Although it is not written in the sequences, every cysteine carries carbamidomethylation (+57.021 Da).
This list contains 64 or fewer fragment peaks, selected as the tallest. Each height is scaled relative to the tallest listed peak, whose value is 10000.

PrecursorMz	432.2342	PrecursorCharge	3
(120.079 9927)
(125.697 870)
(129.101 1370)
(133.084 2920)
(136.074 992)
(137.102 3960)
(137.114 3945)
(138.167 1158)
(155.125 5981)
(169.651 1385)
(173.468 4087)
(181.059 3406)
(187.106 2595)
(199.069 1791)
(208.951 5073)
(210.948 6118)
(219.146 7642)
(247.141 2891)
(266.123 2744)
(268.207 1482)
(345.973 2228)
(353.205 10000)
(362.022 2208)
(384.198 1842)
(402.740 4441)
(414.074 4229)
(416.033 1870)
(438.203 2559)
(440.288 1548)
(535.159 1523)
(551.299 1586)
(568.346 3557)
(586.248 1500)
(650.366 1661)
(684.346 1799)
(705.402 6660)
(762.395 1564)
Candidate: EDVFVHQTAIK(+8.01), probability 0.99
Theoretical neutral mass: 1293.6809 Da | Error: -0.1 ppm | Matched intensity: 43% | Neutral mass: 1293.681 Da | Order not fixed by the main ion series: E1-F4, T8-A9
Peak labels: 155.125 [y1] | 268.207 [y2] | 440.288 [y4] | 568.346 [y5] | 705.402 [y6] | 353.205 [y6++] | 402.740 [y7++] | 137.114 [y1-H2O] | 384.198 [FVH internal] | 438.203 [HQTA internal] | 120.079 [F immonium]

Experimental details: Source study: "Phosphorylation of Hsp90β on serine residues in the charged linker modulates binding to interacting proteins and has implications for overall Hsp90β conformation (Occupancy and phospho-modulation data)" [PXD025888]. The biological material was derived from Homo sapiens. Instrument used: Orbitrap Fusion.